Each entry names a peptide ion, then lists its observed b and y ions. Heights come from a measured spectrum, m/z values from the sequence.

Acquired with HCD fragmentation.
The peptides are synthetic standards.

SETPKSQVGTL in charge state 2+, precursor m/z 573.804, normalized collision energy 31
-----
132.102(24) y1
217.082(100) b2
233.150(32) y2
290.171(6) y3
318.130(28) b3
379.688(3) b7^2
415.243(5) y8^2
457.733(2) b9^2
508.256(4) b10^2
543.277(2) b5
630.309(3) b6
732.425(7) y7
758.368(24) b7
829.478(56) y8
857.436(17) b8
914.458(15) b9
930.525(22) y9
1015.505(6) b10
-----

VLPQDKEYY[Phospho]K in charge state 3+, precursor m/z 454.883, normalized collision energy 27
-----
147.113(2) y1
213.160(9) b2
390.142(4) y2
527.218(2) y7^2
553.206(3) y3
575.744(100) y8^2
632.286(5) y9^2
682.248(2) y4
810.343(3) y5
925.370(7) y6
-----

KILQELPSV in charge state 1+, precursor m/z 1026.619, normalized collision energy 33
-----
205.118(4) y2
242.186(9) b2
302.171(54) y3
355.270(17) b3
415.255(12) y4
483.329(17) b4
612.372(48) b5
725.456(100) b6
822.508(5) b7
909.540(4) b8
-----

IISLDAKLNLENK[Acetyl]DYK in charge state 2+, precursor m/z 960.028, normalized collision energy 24
-----
147.113(4) y1
227.175(21) b2
310.176(59) y2
314.207(17) b3
425.203(18) y3
542.318(16) b5
613.356(13) b6
689.372(26) y11^2
709.352(24) y5
741.451(18) b7
746.886(14) y12^2
803.428(28) y13^2
805.443(6) b14^2
838.394(23) y6
846.944(100) y14^2
854.535(34) b8
903.486(16) y15^2
968.578(13) b9
1065.521(54) y8
1081.662(10) b10
1178.605(70) y9
1210.704(11) b11
1306.700(27) y10
1377.737(26) y11
1492.764(26) y12
1494.853(4) b13
1609.880(37) b14
1692.880(12) y14
-----

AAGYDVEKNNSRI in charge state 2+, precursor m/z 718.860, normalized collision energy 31
-----
143.081(20) b2
200.103(28) b3
363.166(9) b4
478.193(28) b5
480.267(16) y8^2
537.781(24) y9^2
577.262(5) b6
619.312(27) y10^2
647.823(84) y11^2
683.341(41) y12^2
731.416(47) y6
860.458(100) y7
959.527(56) y8
1074.554(67) y9
1294.639(15) y11
-----

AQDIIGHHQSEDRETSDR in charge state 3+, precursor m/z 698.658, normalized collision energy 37
-----
175.119(65) y1
200.103(45) b2
315.130(94) b3
377.178(3) y3
382.188(10) y6^2
428.214(9) b4
439.702(10) y7^2
478.226(9) y4
547.739(8) y9^2
607.268(8) y5
611.768(16) y10^2
680.298(52) y11^2
748.827(26) y12^2
763.369(8) y6
777.338(100) y13^2
833.880(61) y14^2
890.422(26) y15^2
947.936(43) y16^2
-----